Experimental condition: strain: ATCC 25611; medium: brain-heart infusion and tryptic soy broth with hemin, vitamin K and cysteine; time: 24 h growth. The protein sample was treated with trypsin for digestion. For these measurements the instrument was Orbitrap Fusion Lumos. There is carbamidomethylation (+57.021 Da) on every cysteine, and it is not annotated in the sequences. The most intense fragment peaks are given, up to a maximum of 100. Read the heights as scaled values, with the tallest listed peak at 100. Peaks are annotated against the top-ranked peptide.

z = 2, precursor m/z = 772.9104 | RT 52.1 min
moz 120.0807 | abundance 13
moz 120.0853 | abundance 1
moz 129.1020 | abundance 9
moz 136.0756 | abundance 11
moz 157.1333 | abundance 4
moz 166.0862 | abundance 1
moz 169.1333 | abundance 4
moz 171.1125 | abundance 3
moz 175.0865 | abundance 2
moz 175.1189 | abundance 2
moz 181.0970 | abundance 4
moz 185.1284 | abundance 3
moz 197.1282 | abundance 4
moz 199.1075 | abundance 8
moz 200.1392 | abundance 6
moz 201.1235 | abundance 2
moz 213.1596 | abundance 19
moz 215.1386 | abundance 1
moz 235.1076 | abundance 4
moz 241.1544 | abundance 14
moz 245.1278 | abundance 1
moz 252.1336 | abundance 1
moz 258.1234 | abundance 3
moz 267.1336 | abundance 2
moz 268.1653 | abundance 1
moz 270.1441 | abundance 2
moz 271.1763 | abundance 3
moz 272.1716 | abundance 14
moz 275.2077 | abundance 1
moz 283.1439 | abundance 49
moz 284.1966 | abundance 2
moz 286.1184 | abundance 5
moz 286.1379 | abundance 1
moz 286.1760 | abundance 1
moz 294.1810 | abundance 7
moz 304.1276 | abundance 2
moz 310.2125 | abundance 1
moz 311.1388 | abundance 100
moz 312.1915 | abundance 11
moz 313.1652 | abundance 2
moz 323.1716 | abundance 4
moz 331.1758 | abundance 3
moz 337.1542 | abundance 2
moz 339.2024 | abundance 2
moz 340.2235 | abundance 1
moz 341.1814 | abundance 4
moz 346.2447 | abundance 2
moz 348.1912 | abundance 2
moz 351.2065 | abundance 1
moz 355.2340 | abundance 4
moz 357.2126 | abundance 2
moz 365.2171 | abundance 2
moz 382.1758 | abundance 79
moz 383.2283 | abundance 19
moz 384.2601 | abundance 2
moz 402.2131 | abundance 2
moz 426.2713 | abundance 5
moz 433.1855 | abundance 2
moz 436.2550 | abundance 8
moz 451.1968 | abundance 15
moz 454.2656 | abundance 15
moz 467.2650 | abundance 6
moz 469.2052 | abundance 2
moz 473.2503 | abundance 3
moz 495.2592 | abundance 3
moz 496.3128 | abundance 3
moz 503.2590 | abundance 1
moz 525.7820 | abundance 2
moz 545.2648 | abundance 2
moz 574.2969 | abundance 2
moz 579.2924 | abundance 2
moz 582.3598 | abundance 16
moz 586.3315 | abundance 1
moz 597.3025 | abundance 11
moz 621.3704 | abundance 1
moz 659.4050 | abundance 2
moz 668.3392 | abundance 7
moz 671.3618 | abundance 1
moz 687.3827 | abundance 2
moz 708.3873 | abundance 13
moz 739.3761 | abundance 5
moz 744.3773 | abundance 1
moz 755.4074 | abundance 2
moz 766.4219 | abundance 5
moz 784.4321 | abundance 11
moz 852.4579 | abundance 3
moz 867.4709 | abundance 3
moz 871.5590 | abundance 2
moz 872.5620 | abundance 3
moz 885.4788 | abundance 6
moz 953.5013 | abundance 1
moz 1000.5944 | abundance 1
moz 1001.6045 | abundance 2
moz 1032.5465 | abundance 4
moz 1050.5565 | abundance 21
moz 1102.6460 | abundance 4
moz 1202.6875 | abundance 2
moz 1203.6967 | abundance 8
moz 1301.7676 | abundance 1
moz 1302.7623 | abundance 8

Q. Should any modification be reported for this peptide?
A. Modified: yes (oxidation on W11).

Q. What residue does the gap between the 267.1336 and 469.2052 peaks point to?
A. Observed difference: 202.0716. Matching residue: tryptophan (W) with oxidation. Residue mass: 202.0742.

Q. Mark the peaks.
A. y1 166.09, y2 267.13, y3 469.21, y4 597.30, y5 668.34, y6 739.38, y7 852.46, y8 953.50, y9 1050.56, y9++ 525.78, b2 311.14, b3 382.18, b4 495.26, y3-H2O 451.20, y4-H2O 579.29, y9-H2O 1032.55, b5-H2O 574.30, a2 283.14, a4 467.27, int. AI-CO 157.13, int. PT-CO 171.11, int. PT-H2O 181.10, int. AI 185.13, int. TI-H2O 197.13, int. PT 199.11, int. AK 200.14, int. TI 215.14, int. YA 235.11, int. TIA-H2O 268.17, int. AAK 271.18, int. W[Oxidation]T-H2O 286.12, int. TIA 286.18, int. IPT-H2O 294.18, int. W[Oxidation]T 304.13, int. IPT 312.19, int. KW[Oxidation] 331.18, int. YAI 348.19, int. TIAA 357.21, int. AIPT 383.23, int. IAAK 384.26, int. AKW[Oxidation] 402.21, int. PTIAA 454.27, int. AAKW[Oxidation] 473.25, int. AKW[Oxidation]T 503.26, int. PTIAAK 582.36, imm. F 120.08, imm. Y 136.08

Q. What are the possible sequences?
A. {"FYAIPTIAAKW[Oxidation]TF": "fairly confident, 90%"}

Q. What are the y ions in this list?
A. y1, y2, y3, y4, y5, y6, y7, y8 and y9.

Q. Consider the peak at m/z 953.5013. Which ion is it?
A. The peak at m/z 953.5013 is assigned to y8, which represents the last 8 residues (TIAAKWTF), charge 1+.